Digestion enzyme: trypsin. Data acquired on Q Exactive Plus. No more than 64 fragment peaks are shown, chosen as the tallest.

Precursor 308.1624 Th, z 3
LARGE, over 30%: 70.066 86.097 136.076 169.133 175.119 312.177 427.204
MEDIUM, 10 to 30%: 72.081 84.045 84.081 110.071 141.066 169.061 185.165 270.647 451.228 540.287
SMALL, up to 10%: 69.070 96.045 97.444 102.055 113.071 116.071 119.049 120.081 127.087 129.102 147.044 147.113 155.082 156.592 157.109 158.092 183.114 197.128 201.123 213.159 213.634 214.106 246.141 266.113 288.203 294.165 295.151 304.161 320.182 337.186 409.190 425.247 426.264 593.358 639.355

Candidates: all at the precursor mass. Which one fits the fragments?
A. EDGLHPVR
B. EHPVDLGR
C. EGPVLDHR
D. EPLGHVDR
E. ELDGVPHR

Candidate C, EGPVLDHR.

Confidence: 0.99
Identified fragments: y1 +R at 175.119; y2 +H at 312.177; y2++ at 156.592; y3 +D at 427.204; y3++ at 214.106; y4 +L at 540.287; y4++ at 270.647; y5 +V at 639.355; y5++ at 320.182; y6+++ +P at 246.141; y1-H2O at 157.109; y1-NH3 at 158.092; y2-H2O at 294.165; y2-NH3 at 295.151; y3-H2O at 409.190; b2-H2O at 169.061; b3-H2O at 266.113; a1 at 102.055; internal GP-CO at 127.087; internal GP at 155.082; internal PV-CO at 169.133; internal VL-CO at 185.165; internal PV at 197.128; internal VL at 213.159; immonium P at 70.066; immonium V at 72.081; immonium E-H2O at 84.045; immonium L/I at 86.097; immonium H at 110.071